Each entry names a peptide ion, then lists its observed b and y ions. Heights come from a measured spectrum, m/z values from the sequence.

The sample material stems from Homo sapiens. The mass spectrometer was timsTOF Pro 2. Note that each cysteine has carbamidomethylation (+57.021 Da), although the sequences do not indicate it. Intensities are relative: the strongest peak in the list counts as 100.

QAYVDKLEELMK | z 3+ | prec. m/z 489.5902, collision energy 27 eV
x = 278.15; height = 42; ann = y2
x = 363.17; height = 27; ann = b3
x = 381.71; height = 75; ann = y6++
x = 391.24; height = 16; ann = y3
x = 445.75; height = 58; ann = y7++
x = 503.27; height = 56; ann = y8++
x = 520.28; height = 31; ann = y4
x = 552.80; height = 46; ann = y9++
x = 634.33; height = 100; ann = y10++
x = 649.32; height = 14; ann = y5
x = 669.85; height = 48; ann = y11++
x = 705.36; height = 30; ann = b6
x = 762.41; height = 40; ann = y6
x = 890.50; height = 47; ann = y7
x = 1005.53; height = 25; ann = y8
x = 1104.60; height = 37; ann = y9

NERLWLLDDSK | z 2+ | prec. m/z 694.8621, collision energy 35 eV
x = 349.17; height = 47; ann = y3
x = 400.19; height = 35; ann = b3
x = 464.20; height = 58; ann = y4
x = 513.28; height = 60; ann = b4
x = 577.28; height = 33; ann = y5
x = 690.37; height = 60; ann = y6
x = 699.36; height = 42; ann = b5
x = 812.44; height = 21; ann = b6
x = 876.45; height = 29; ann = y7
x = 925.53; height = 38; ann = b7
x = 989.53; height = 57; ann = y8
x = 1040.55; height = 31; ann = b8
x = 1145.63; height = 39; ann = y9
x = 1155.58; height = 100; ann = b9
x = 1242.61; height = 38; ann = b10

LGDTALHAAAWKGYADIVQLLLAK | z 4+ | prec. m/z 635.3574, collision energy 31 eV
x = 557.40; height = 58; ann = y5
x = 618.33; height = 91; ann = b12++
x = 685.46; height = 69; ann = y6
x = 728.37; height = 68; ann = b14++
x = 763.89; height = 61; ann = b15++
x = 784.53; height = 49; ann = y7
x = 809.47; height = 58; ann = y14++
x = 850.44; height = 29; ann = b9
x = 877.95; height = 100; ann = b17++
x = 921.48; height = 46; ann = b10
x = 927.48; height = 72; ann = b18++
x = 1012.64; height = 50; ann = y9
x = 1083.68; height = 87; ann = y10
x = 1303.76; height = 19; ann = y12

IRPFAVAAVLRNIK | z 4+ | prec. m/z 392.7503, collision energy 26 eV
x = 270.19; height = 81; ann = b2
x = 442.79; height = 77; ann = y8++
x = 492.32; height = 36; ann = y9++
x = 514.31; height = 51; ann = b4
x = 585.35; height = 54; ann = b5
x = 643.42; height = 100; ann = y5
x = 742.49; height = 79; ann = y6
x = 813.53; height = 29; ann = y7
x = 884.57; height = 81; ann = y8

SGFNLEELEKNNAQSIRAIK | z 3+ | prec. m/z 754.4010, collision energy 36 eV
x = 292.13; height = 51; ann = b3
x = 406.17; height = 62; ann = b4
x = 408.26; height = 100; ann = y7++
x = 487.34; height = 23; ann = y4
x = 519.26; height = 65; ann = b5
x = 557.82; height = 56; ann = y10++
x = 600.42; height = 39; ann = y5
x = 621.87; height = 83; ann = y11++
x = 631.31; height = 53; ann = b11++
x = 648.30; height = 56; ann = b6
x = 686.39; height = 80; ann = y12++
x = 687.45; height = 6; ann = y6
x = 688.33; height = 20; ann = b12++
x = 723.85; height = 69; ann = b13++
x = 742.93; height = 53; ann = y13++
x = 777.34; height = 83; ann = b7
x = 807.45; height = 61; ann = y14++
x = 815.51; height = 27; ann = y7
x = 871.97; height = 57; ann = y15++
x = 886.55; height = 28; ann = y8
x = 890.43; height = 45; ann = b8
x = 928.52; height = 64; ann = y16++
x = 985.54; height = 54; ann = y17++
x = 1000.59; height = 65; ann = y9
x = 1019.47; height = 34; ann = b9
x = 1058.05; height = 45; ann = b19++
x = 1059.07; height = 64; ann = y18++
x = 1087.58; height = 43; ann = y19++
x = 1114.63; height = 6; ann = y10
x = 1261.61; height = 26; ann = b11
x = 1446.69; height = 31; ann = b13
x = 1574.74; height = 28; ann = b14

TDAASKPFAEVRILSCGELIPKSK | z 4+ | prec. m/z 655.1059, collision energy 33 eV
x = 217.08; height = 30; ann = b2
x = 234.14; height = 16; ann = y2
x = 286.69; height = 24; ann = y5++
x = 362.24; height = 20; ann = y3
x = 407.76; height = 15; ann = y7++
x = 459.29; height = 100; ann = y4
x = 559.80; height = 22; ann = y10++
x = 572.38; height = 19; ann = y5
x = 574.28; height = 19; ann = b6
x = 616.34; height = 22; ann = y11++
x = 637.33; height = 21; ann = b12++
x = 685.46; height = 24; ann = y6
x = 750.41; height = 25; ann = b14++
x = 750.93; height = 20; ann = y13++
x = 793.93; height = 17; ann = b15++
x = 871.52; height = 15; ann = y8
x = 873.95; height = 14; ann = b16++
x = 889.44; height = 16; ann = b9
x = 902.46; height = 31; ann = b17++
x = 966.98; height = 38; ann = b18++
x = 1018.48; height = 17; ann = b10
x = 1022.57; height = 27; ann = y18++
x = 1023.52; height = 47; ann = b19++
x = 1031.56; height = 9; ann = y9
x = 1500.86; height = 17; ann = y13

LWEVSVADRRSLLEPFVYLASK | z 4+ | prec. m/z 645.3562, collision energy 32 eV
x = 234.14; height = 62; ann = y2
x = 305.18; height = 55; ann = y3
x = 340.70; height = 58; ann = y6++
x = 418.27; height = 43; ann = y4
x = 429.21; height = 33; ann = b3
x = 462.76; height = 29; ann = y8++
x = 581.33; height = 37; ann = y5
x = 615.31; height = 100; ann = b5
x = 650.34; height = 11; ann = b11++
x = 680.40; height = 61; ann = y6
x = 706.89; height = 72; ann = b12++
x = 714.38; height = 51; ann = b6
x = 827.47; height = 63; ann = y7
x = 827.95; height = 51; ann = b14++
x = 876.48; height = 78; ann = b15++
x = 900.45; height = 65; ann = b8
x = 924.52; height = 18; ann = y8
x = 950.01; height = 85; ann = b16++
x = 999.54; height = 60; ann = b17++
x = 1053.56; height = 22; ann = y9
x = 1081.08; height = 50; ann = b18++

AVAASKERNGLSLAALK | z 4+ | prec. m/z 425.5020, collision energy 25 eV
x = 242.15; height = 32; ann = b3
x = 260.20; height = 36; ann = y2
x = 329.18; height = 20; ann = b7++
x = 331.23; height = 45; ann = y3
x = 400.22; height = 38; ann = b5
x = 402.27; height = 32; ann = y4
x = 515.36; height = 26; ann = y5
x = 549.31; height = 40; ann = b11++
x = 586.34; height = 100; ann = y11++
x = 592.82; height = 39; ann = b12++
x = 602.39; height = 31; ann = y6
x = 649.36; height = 28; ann = b13++
x = 650.39; height = 41; ann = y12++
x = 657.36; height = 8; ann = b7
x = 693.91; height = 72; ann = y13++
x = 715.47; height = 25; ann = y7
x = 729.43; height = 33; ann = y14++
x = 764.94; height = 29; ann = y15++
x = 927.50; height = 7; ann = b9
x = 1171.68; height = 18; ann = y11
x = 1368.76; height = 24; ann = b14

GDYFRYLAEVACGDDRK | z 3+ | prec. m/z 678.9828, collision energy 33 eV
x = 209.62; height = 4; ann = y3++
x = 267.14; height = 3; ann = y4++
x = 295.65; height = 5; ann = y5++
x = 303.21; height = 17; ann = y2
x = 320.15; height = 5; ann = b5++
x = 336.12; height = 9; ann = b3
x = 375.66; height = 22; ann = y6++
x = 401.68; height = 6; ann = b6++
x = 411.18; height = 21; ann = y7++
x = 418.24; height = 28; ann = y3
x = 458.22; height = 6; ann = b7++
x = 460.72; height = 42; ann = y8++
x = 483.19; height = 2; ann = b4
x = 493.74; height = 28; ann = b8++
x = 525.24; height = 7; ann = y9++
x = 533.27; height = 9; ann = y4
x = 558.26; height = 25; ann = b9++
x = 560.76; height = 19; ann = y10++
x = 590.29; height = 52; ann = y5
x = 607.80; height = 26; ann = b10++
x = 617.30; height = 5; ann = y11++
x = 639.29; height = 10; ann = b5
x = 643.31; height = 7; ann = b11++
x = 698.83; height = 6; ann = y12++
x = 723.33; height = 3; ann = b12++
x = 750.32; height = 77; ann = y6
x = 751.84; height = 2; ann = b13++
x = 776.88; height = 5; ann = y13++
x = 802.35; height = 20; ann = b6
x = 809.35; height = 4; ann = b14++
x = 821.36; height = 100; ann = y7
x = 850.41; height = 13; ann = y14++
x = 866.87; height = 4; ann = b15++
x = 915.44; height = 10; ann = b7
x = 920.43; height = 28; ann = y8
x = 931.95; height = 8; ann = y15++
x = 944.92; height = 2; ann = b16++
x = 986.47; height = 19; ann = b8
x = 989.46; height = 2; ann = y16++
x = 1049.47; height = 12; ann = y9
x = 1115.52; height = 78; ann = b9
x = 1120.51; height = 7; ann = y10
x = 1214.58; height = 18; ann = b10
x = 1233.59; height = 3; ann = y11
x = 1285.62; height = 12; ann = b11
x = 1396.65; height = 2; ann = y12
x = 1445.65; height = 3; ann = b12
x = 1617.70; height = 1; ann = b14

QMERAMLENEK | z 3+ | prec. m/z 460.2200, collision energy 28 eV
x = 276.16; height = 93; ann = y2
x = 374.17; height = 25; ann = b6++
x = 390.20; height = 63; ann = y3
x = 495.76; height = 80; ann = y8++
x = 519.24; height = 100; ann = y4
x = 560.28; height = 95; ann = y9++
x = 616.29; height = 79; ann = b5
x = 616.77; height = 74; ann = b10++
x = 625.80; height = 85; ann = y10++
x = 632.32; height = 83; ann = y5
x = 747.33; height = 52; ann = b6
x = 763.37; height = 43; ann = y6
x = 989.45; height = 41; ann = b8
x = 990.50; height = 40; ann = y8

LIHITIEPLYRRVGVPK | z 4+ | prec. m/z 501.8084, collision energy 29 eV
x = 346.23; height = 92; ann = b6++
x = 364.23; height = 40; ann = b3
x = 477.32; height = 64; ann = b4
x = 578.37; height = 50; ann = b5
x = 592.87; height = 100; ann = y10++
x = 655.42; height = 53; ann = y6
x = 657.39; height = 80; ann = y11++
x = 691.45; height = 47; ann = b6
x = 713.93; height = 71; ann = y12++
x = 764.45; height = 40; ann = y13++
x = 821.00; height = 52; ann = y14++
x = 1184.73; height = 47; ann = y10

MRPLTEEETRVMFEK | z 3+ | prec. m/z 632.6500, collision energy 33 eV
x = 276.16; height = 53; ann = y2
x = 288.15; height = 24; ann = b2
x = 327.17; height = 45; ann = y5++
x = 405.22; height = 58; ann = y6++
x = 423.22; height = 85; ann = y3
x = 455.74; height = 73; ann = y7++
x = 498.29; height = 69; ann = b4
x = 520.27; height = 85; ann = y8++
x = 544.26; height = 57; ann = b9++
x = 554.26; height = 41; ann = y4
x = 584.79; height = 100; ann = y9++
x = 599.33; height = 21; ann = b5
x = 622.31; height = 58; ann = b10++
x = 653.33; height = 28; ann = y5
x = 671.84; height = 35; ann = b11++
x = 728.38; height = 35; ann = b6
x = 737.36; height = 87; ann = b12++
x = 804.90; height = 69; ann = y13++
x = 809.43; height = 34; ann = y6
x = 810.90; height = 82; ann = b13++
x = 857.42; height = 89; ann = b7
x = 875.42; height = 76; ann = b14++
x = 910.48; height = 20; ann = y7
x = 986.46; height = 37; ann = b8
x = 1039.52; height = 28; ann = y8
x = 1297.61; height = 29; ann = y10
x = 1398.66; height = 44; ann = y11

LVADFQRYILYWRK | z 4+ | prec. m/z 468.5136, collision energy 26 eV
x = 326.68; height = 71; ann = y4++
x = 489.29; height = 67; ann = y3
x = 497.26; height = 47; ann = b8++
x = 599.35; height = 83; ann = y8++
x = 652.36; height = 29; ann = y4
x = 736.91; height = 100; ann = y10++
x = 765.44; height = 69; ann = y5
x = 794.43; height = 43; ann = y11++
x = 830.45; height = 67; ann = b7
x = 878.52; height = 41; ann = y6
x = 993.52; height = 31; ann = b8
x = 1106.60; height = 33; ann = b9

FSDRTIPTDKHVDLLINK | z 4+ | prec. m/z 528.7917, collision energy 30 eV
x = 374.24; height = 31; ann = y3
x = 459.74; height = 81; ann = b8++
x = 476.28; height = 54; ann = y8++
x = 487.32; height = 52; ann = y4
x = 506.24; height = 55; ann = b4
x = 540.33; height = 70; ann = y9++
x = 597.85; height = 69; ann = y10++
x = 600.41; height = 53; ann = y5
x = 607.28; height = 52; ann = b5
x = 648.37; height = 75; ann = y11++
x = 696.90; height = 75; ann = y12++
x = 715.43; height = 70; ann = y6
x = 720.37; height = 36; ann = b6
x = 753.44; height = 33; ann = y13++
x = 756.88; height = 71; ann = b13++
x = 813.42; height = 66; ann = b14++
x = 814.50; height = 100; ann = y7
x = 869.96; height = 41; ann = b15++
x = 951.56; height = 47; ann = y8
x = 983.52; height = 68; ann = b17++
x = 1161.59; height = 79; ann = b10